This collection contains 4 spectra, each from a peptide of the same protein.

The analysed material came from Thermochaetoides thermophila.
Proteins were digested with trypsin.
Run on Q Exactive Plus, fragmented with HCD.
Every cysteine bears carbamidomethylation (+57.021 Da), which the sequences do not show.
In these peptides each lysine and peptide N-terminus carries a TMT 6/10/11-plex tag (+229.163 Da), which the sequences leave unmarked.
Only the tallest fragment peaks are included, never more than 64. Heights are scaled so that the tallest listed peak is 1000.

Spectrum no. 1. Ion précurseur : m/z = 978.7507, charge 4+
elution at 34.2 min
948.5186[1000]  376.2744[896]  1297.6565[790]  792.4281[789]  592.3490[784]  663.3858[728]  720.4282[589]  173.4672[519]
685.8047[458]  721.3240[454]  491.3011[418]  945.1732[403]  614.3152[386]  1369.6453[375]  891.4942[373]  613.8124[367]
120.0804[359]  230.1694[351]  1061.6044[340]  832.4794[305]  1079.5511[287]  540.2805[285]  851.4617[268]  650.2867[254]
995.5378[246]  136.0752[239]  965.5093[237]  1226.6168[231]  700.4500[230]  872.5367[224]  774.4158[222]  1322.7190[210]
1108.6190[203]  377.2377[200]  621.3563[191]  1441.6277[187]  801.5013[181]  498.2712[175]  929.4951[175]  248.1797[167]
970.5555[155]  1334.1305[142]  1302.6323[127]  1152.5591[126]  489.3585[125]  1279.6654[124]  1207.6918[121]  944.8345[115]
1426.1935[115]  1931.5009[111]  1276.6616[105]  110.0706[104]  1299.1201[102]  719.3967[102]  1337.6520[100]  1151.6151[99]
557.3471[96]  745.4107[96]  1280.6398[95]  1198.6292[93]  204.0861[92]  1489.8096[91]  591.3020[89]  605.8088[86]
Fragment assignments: 110.0706 is imm. H, 120.0804 is imm. F, 136.0752 is imm. Y, 230.1694 is cleaved tag, 376.2744 is y1+, 377.2377 is b1+, 491.3011 is y2+, 592.3490 is y3+, 621.3563 is b3+, 663.3858 is y4+, 720.4282 is b4+, 774.4158 is y5-H2O+, 792.4281 is y5+, 851.4617 is b5+, 891.4942 is y6+, 948.5186 is y7+, 965.5093 is b6+, 1061.6044 is y8+, 1079.5511 is b7+, 1152.5591 is b19++, 1198.6292 is a8+, 1226.6168 is b8+, 1280.6398 is b9-NH3+, 1297.6565 is b9+, 1334.1305 is b22++, 1369.6453 is b23++, 1426.1935 is b24++
Proposed peptide: FPFVMNNFAPPDM[Oxidation]VGHTGVYEAAILGVEATDK, probability 98%

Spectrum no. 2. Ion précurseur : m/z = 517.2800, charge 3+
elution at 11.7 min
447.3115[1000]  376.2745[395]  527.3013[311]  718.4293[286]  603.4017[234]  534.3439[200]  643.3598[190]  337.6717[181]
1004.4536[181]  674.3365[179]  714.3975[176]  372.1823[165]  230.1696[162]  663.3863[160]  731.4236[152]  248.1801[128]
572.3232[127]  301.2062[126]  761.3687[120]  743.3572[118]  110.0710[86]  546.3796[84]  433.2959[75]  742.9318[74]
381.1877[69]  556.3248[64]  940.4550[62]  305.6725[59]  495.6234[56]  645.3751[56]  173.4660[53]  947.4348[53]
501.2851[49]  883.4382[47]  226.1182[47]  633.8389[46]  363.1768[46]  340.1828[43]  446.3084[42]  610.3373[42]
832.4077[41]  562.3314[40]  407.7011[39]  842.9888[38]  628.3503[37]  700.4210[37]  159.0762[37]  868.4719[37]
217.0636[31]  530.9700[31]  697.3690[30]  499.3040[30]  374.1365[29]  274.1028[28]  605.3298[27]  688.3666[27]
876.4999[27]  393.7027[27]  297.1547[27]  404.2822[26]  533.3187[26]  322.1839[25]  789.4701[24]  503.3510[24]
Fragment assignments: 159.0762 is SA internal, 230.1696 is cleaved tag, 274.1028 is SAD internal, 301.2062 is b1+, 374.1365 is PEM[Oxidation] internal, 376.2745 is y1+, 447.3115 is y2+, 499.3040 is a3+, 527.3013 is b3+, 546.3796 is y3+, 603.4017 is y4+, 610.3373 is b4-CH4SO+, 674.3365 is b4+, 697.3690 is b5-CH4SO+, 700.4210 is y5-H2O+, 718.4293 is y5+, 743.3572 is b5-H2O+, 761.3687 is b5+, 789.4701 is y6+, 832.4077 is b6+, 876.4999 is y7+, 883.4382 is b7-CH4SO+, 940.4550 is b8-CH4SO+, 947.4348 is b7+, 1004.4536 is b8+
Proposed peptide: APEM[Oxidation]SADGVAK, probability 99%

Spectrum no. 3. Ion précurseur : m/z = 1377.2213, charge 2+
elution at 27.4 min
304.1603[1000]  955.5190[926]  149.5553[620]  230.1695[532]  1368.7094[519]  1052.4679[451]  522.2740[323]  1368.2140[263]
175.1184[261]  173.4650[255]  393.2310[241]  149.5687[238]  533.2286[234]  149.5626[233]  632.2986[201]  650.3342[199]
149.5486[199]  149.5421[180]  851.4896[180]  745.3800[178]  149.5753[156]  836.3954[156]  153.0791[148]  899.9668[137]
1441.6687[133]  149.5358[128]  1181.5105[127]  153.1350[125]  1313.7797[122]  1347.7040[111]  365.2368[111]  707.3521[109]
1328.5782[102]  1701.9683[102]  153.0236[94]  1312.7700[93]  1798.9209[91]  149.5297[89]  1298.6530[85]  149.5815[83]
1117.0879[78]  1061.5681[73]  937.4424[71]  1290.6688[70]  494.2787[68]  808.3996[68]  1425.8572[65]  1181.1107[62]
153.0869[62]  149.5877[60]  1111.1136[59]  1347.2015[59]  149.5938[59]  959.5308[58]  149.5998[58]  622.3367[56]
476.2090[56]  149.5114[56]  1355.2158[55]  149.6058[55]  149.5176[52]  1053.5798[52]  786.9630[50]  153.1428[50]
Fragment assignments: 175.1184 is y1+, 230.1695 is cleaved tag, 304.1603 is y2+, 365.2368 is a1+, 393.2310 is b1+, 476.2090 is y4+, 494.2787 is a2+, 522.2740 is b2+, 533.2286 is y5+, 622.3367 is a3+, 632.2986 is y6+, 650.3342 is b3+, 707.3521 is b4+, 745.3800 is y7+, 786.9630 is y12++, 808.3996 is a5+, 836.3954 is b5+, 851.4896 is y13++, 899.9668 is b11++, 937.4424 is b6+, 955.5190 is y9+, 959.5308 is y15++, 1052.4679 is b7+, 1061.5681 is b14++, 1111.1136 is b15++, 1181.1107 is y19++, 1181.5105 is b8+, 1312.7700 is y10+, 1313.7797 is y10+ M+1, 1328.5782 is b9+, 1368.2140 is prec-H2O++, 1368.7094 is prec-NH3++, 1425.8572 is y11+, 1441.6687 is b10+, 1701.9683 is y13+, 1798.9209 is b11+
Proposed peptide: YEQGETDEFLKPIIVGGDER, probability 99%

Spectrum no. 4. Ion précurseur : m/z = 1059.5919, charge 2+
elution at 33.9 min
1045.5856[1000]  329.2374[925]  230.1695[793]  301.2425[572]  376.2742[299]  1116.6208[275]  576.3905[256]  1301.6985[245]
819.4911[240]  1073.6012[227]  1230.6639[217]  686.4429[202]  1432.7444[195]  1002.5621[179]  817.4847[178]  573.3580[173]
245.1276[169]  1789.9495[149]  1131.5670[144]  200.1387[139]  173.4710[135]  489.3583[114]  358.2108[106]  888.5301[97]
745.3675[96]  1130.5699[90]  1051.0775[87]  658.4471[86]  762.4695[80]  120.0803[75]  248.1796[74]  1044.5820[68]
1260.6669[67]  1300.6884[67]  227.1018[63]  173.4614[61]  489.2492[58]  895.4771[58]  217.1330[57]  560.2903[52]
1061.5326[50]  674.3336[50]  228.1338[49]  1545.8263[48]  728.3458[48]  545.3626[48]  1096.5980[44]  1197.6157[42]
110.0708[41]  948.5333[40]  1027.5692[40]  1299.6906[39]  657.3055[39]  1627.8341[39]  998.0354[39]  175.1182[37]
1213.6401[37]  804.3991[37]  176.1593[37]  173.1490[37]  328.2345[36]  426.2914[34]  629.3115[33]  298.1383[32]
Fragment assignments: 120.0803 is imm. F, 217.1330 is PF-CO internal, 227.1018 is PE internal, 230.1695 is cleaved tag, 245.1276 is PF internal, 298.1383 is APE internal, 301.2425 is a1+, 329.2374 is b1+, 358.2108 is PFI internal, 376.2742 is y1+, 426.2914 is b2+, 489.2492 is PFIM internal, 489.3583 is y2+, 545.3626 is a3+, 560.2903 is PFIMA internal, 573.3580 is b3+, 576.3905 is y3+, 658.4471 is a4+, 674.3336 is PFIMAN internal, 686.4429 is b4+, 762.4695 is y4+, 817.4847 is b5+, 819.4911 is y5+, 895.4771 is y14++, 948.5333 is y6+, 1002.5621 is b7+, 1027.5692 is y7-H2O+, 1045.5856 is y7+, 1051.0775 is prec-NH3++, 1073.6012 is b8+, 1116.6208 is y8+, 1213.6401 is y9-NH3+, 1230.6639 is y9+, 1299.6906 is b10+, 1301.6985 is y10+, 1432.7444 is y11+, 1545.8263 is y12+, 1789.9495 is y14+
Proposed peptide: VPFIMANAPEGWSLK, probability 99%

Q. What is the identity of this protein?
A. 2,3-bisphosphoglycerate-independent phosphoglycerate mutase (CTHT_0016420, G0S293, Chaetomium thermophilum).

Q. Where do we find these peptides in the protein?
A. YEQGETDEFLKPIIVGGDER (229-248), APEMSADGVAK (375-385), FPFVMNNFAPPDMVGHTGVYEAAILGVEATDK (396-427), VPFIMANAPEGWSLK (471-485).

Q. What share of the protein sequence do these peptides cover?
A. The sequence coverage is 78 of 519 residues, equal to 15%.